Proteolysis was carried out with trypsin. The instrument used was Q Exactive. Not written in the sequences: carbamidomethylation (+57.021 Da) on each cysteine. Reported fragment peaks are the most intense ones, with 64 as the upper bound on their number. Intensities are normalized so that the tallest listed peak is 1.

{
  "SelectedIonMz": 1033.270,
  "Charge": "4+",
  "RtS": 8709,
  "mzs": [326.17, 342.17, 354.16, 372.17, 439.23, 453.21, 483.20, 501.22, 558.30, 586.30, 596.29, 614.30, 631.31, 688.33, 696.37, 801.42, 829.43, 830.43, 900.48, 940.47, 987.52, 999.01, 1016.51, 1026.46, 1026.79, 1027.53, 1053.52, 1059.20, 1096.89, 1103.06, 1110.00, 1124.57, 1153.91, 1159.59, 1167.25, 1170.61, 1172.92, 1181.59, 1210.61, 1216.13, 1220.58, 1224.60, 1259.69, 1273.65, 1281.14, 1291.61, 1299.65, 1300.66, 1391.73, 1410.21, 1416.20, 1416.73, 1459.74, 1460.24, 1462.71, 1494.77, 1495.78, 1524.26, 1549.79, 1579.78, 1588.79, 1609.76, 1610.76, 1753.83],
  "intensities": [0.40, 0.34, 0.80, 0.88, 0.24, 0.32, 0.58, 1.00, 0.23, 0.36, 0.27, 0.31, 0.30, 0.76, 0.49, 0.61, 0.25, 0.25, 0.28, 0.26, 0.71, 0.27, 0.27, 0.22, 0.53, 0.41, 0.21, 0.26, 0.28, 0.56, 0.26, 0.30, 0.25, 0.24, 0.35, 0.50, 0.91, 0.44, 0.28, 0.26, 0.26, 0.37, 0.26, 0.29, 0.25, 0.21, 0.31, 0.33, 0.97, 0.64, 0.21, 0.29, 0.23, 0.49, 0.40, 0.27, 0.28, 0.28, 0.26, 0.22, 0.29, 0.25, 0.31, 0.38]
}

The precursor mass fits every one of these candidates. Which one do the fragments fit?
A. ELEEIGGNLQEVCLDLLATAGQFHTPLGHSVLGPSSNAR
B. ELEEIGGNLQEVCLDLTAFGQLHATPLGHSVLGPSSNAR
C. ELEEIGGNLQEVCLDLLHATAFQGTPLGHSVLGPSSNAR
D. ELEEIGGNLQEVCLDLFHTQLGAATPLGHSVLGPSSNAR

C = ELEEIGGNLQEVCLDLLHATAFQGTPLGHSVLGPSSNAR. Number of matched b and y ions: 27 for A, 26 for B, 29 for C and 26 for D.

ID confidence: 0.99
Assigned peaks: 342.17 [internal IGGN], 354.16 [b3-H2O], 372.17 [b3], 483.20 [b4-H2O], 501.22 [b4], 586.30 [a5], 596.29 [b5-H2O], 614.30 [b5], 631.31 [y6], 688.33 [y7], 696.37 [y14^2], 801.42 [y8], 830.43 [y17-H2O^2], 900.48 [y9], 940.47 [y27^3], 987.52 [y10], 999.01 [y20^2], 1016.51 [y29^3], 1059.20 [y30^3], 1096.89 [y31^3], 1103.06 [y22^2], 1124.57 [y11], 1153.91 [y33^3], 1159.59 [y23^2], 1167.25 [b33^3], 1172.92 [y34^3], 1181.59 [y12], 1210.61 [y35^3], 1216.13 [y24^2], 1273.65 [y25^2], 1391.73 [y14], 1410.21 [y27^2], 1459.74 [y28^2], 1460.24 [y28^2 isotope], 1524.26 [y29^2], 1549.79 [y16], 1579.78 [y30-NH3^2]